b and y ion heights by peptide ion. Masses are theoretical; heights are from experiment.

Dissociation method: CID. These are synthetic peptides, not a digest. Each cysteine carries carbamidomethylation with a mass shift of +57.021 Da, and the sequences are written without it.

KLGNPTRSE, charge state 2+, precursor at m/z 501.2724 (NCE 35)
235.092=3 y2
242.186=7 b2
255.655=2 b5++
295.151=3 y5++
299.208=5 b3
352.172=5 y6++
380.683=2 y7++
384.230=12 b7++
391.194=2 y3
413.251=9 b4
427.746=6 b8++
437.225=31 y8++
492.241=75 y4
510.303=2 b5
589.294=88 y5
611.351=2 b6
703.337=12 y6
760.358=100 y7
873.442=78 y8

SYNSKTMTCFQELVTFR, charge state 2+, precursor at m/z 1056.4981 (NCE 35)
322.187=4 y2
365.146=4 b3
423.235=32 y3
452.178=13 b4
457.208=2 b8++
520.282=1 y8++
522.303=16 y4
537.223=2 b9++
580.273=10 b5
635.388=22 y5
650.821=2 y10++
674.787=1 b11++
681.320=21 b6
764.430=21 y6
766.865=3 y12++
795.850=9 b13++
812.361=18 b7
830.913=26 y13++
874.429=31 y14++
892.489=24 y7
895.908=7 b15++
913.408=25 b8
931.450=32 y15++
969.442=2 b16++
1012.982=17 y16++
1039.557=71 y8
1073.439=3 b9
1199.588=46 y9
1220.507=6 b10
1300.635=74 y10
1348.566=6 b11
1431.676=59 y11
1477.609=8 b12
1532.724=100 y12
1590.693=8 b13
1660.819=8 y13
1689.761=19 b14
1747.851=2 y14
1790.809=2 b15
1937.877=5 b16

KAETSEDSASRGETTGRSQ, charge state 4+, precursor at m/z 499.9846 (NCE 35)
274.643=6 y5++
323.656=6 b6++
325.167=11 y6++
329.182=6 b3
381.169=17 b7++
407.190=17 b12+++
412.869=17 y12+++
424.685=33 b8++
430.230=11 b4
447.231=39 y4
451.211=61 y13+++
460.204=22 b9++
517.262=22 b5
539.765=100 y10++
548.279=17 y5
575.284=33 y11++
610.281=28 b12++
617.621=6 b18+++
618.800=22 y12++
646.304=22 b6
649.326=6 y6
674.802=22 b13++
676.313=33 y13++
725.326=17 b14++
761.331=17 b7

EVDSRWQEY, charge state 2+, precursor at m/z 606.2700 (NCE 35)
182.081=26 y1
229.118=7 b2
294.143=6 b5++
311.124=32 y2
344.145=2 b3
431.177=2 b4
439.182=15 y3
451.212=3 b7++
492.215=14 y7++
515.733=100 b8++
541.749=5 y8++
587.278=22 b5
625.262=21 y4
773.358=18 b6
781.363=8 y5
868.395=12 y6
901.416=65 b7
983.422=36 y7
1030.459=26 b8

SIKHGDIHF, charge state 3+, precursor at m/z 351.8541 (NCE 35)
166.086=36 y1
201.123=11 b2
233.642=24 b4++
262.153=2 b5++
266.132=2 y4++
294.642=3 y5++
303.145=6 y2
319.666=15 b6++
363.172=31 y6++
376.208=1 b7++
416.229=17 y3
427.219=73 y7++
444.738=100 b8++
466.277=1 b4
483.761=10 y8++
531.256=3 y4
588.278=17 y5
638.326=2 b6
725.337=10 y6

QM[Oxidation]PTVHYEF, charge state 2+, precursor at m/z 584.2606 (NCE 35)
166.086=4 y1
276.101=17 b2
355.668=4 b6++
437.200=22 b7++
446.714=87 y7++
458.192=13 y3
501.721=61 b8++
520.231=9 y8++
595.251=22 y4
694.320=13 y5
710.329=9 b6
873.392=9 b7
892.420=100 y7

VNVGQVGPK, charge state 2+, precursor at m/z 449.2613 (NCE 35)
147.113=2 y1
214.119=63 b2
244.166=4 y2
301.187=14 y3
313.187=29 b3
342.706=5 y7++
370.208=1 b4
400.255=19 y4
498.267=2 b5
528.314=5 y5
585.336=93 y6
597.336=4 b6
654.357=3 b7
684.404=100 y7
751.410=1 b8
798.447=8 y8

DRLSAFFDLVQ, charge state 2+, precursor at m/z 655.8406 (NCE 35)
246.145=10 y2
272.135=2 b2
359.229=3 y3
385.219=2 b3
472.251=4 b4
474.256=10 y4
476.730=2 b8++
533.272=28 b9++
543.289=13 b5
582.806=47 b10++
598.327=7 y10++
621.324=23 y5
690.357=16 b6
768.393=7 y6
837.425=21 b7
839.430=3 y7
926.462=3 y8
952.452=10 b8
1039.546=2 y9
1065.536=35 b9
1164.605=100 b10

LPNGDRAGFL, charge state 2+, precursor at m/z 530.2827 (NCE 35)
211.144=3 b2
279.170=2 y2
425.214=3 y8++
464.735=16 b9++
473.741=100 y9++
497.235=2 b5
563.330=2 y5
653.337=1 b6
678.357=2 y6
724.374=5 b7
735.378=7 y7
781.395=2 b8
849.421=14 y8
928.464=4 b9
946.474=3 y9

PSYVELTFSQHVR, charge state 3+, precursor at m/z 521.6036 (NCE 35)
175.119=7 y1
185.092=12 b2
270.156=2 y4++
274.187=11 y2
313.672=10 y5++
348.155=8 b3
387.206=24 y6++
411.246=20 y3
437.730=18 y7++
447.224=10 b4
494.272=37 y8++
539.305=16 y4
558.793=20 y9++
576.266=13 b5
608.328=24 y10++
626.337=42 y5
645.312=13 b11++
689.350=78 b6
694.846=9 b12++
733.375=100 y12++
773.405=34 y6
790.398=7 b7
874.453=15 y7
937.467=2 b8
987.537=4 y8
1116.580=4 y9

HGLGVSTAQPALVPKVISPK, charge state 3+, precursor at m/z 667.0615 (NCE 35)
195.088=4 b2
244.166=4 y2
272.179=1 y5++
308.172=10 b3
331.198=3 y3
362.193=5 b8++
365.193=4 b4
384.753=17 y7++
426.222=2 b9++
434.287=5 y8++
444.282=3 y4
464.262=18 b5
474.749=8 b10++
490.829=5 y9++
510.267=17 b11++
526.347=4 y10++
543.350=5 y5
551.294=6 b6
566.809=24 b12++
574.874=87 y11++
616.343=7 b13++
638.903=28 y12++
652.341=14 b7
674.422=1 y13++
723.378=15 b8
724.945=7 y14++
728.917=1 b15++
768.498=100 y7
778.451=3 b16++
817.996=5 y16++
834.993=5 b17++
846.506=50 y17++
851.437=55 b9
867.566=20 y8
878.509=6 b18++
903.048=39 y18++
927.036=2 b19++
931.559=30 y19++
980.650=18 y9
1019.527=13 b11
1051.687=5 y10
1132.611=10 b12
1148.740=45 y11
1231.679=8 b13
1276.799=1 y12

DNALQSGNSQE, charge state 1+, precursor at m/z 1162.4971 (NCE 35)
534.215=2 y5
542.257=2 b5
621.247=71 y6
629.289=14 b6
686.310=7 b7
749.306=83 y7
800.353=32 b8
862.390=43 y8
887.385=70 b9
933.427=42 y9
1015.444=100 b10
1047.470=10 y10

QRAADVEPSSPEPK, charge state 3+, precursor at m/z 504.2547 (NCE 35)
244.166=3 y2
321.172=4 b6++
371.193=100 y7++
373.208=2 y3
385.693=53 b7++
427.241=3 b4
434.220=2 b8++
435.714=3 y8++
470.261=15 y4
477.736=4 b9++
485.248=14 y9++
521.252=4 b10++
542.268=7 b5
557.293=2 y5
569.778=2 b11++
634.299=3 b12++
641.337=7 b6
644.325=2 y6
682.826=4 b13++
741.378=47 y7
770.379=39 b7
870.420=1 y8
1041.496=2 b10

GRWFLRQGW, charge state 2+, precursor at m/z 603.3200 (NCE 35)
205.097=28 y1
214.130=22 b2
262.119=17 y2
390.177=6 y3
400.209=17 b3
408.735=67 b6++
472.764=33 b7++
496.759=11 y7++
501.275=50 b8++
546.278=61 y4
547.278=50 b4
574.809=28 y8++
659.362=50 y5
660.362=67 b5
806.431=83 y6
816.463=17 b6
992.510=100 y7
1001.543=17 b8